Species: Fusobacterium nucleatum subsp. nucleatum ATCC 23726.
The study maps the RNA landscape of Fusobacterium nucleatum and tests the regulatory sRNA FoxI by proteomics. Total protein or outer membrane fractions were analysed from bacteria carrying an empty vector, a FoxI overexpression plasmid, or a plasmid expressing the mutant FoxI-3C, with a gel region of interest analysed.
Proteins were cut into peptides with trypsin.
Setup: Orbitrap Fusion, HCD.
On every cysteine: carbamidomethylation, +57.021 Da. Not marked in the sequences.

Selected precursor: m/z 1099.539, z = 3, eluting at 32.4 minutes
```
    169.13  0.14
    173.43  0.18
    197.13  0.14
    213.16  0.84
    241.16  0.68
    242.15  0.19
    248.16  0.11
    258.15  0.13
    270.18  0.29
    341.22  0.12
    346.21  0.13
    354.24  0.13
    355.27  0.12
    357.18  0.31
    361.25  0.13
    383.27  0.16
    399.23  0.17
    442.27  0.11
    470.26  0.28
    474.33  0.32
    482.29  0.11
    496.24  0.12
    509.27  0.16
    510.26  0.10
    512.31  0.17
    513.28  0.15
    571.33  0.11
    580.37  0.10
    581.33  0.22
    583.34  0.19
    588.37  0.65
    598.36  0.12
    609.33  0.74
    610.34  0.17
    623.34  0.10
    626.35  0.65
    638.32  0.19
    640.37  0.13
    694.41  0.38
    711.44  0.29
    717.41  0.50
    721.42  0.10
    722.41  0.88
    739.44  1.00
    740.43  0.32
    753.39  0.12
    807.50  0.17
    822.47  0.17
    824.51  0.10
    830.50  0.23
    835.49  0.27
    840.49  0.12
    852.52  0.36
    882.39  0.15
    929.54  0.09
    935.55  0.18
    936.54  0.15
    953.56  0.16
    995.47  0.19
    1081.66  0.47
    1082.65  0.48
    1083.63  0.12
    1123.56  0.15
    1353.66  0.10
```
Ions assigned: 213.16 a2+ | 241.16 b2+ | 258.15 y2-NH3+ | 346.21 y3+ | 354.24 b3+ | 482.29 b4+ | 509.27 y4+ | 638.32 y5+ | 882.39 y7+ | 995.47 y8+ | 1123.56 y9+ | 1353.66 y11+
Sequence: [+26.0157]-TIIQEEFDKGALDNLTETEKLEDEYAQK [long shot]
Precursor neutral mass: 3295.595 Da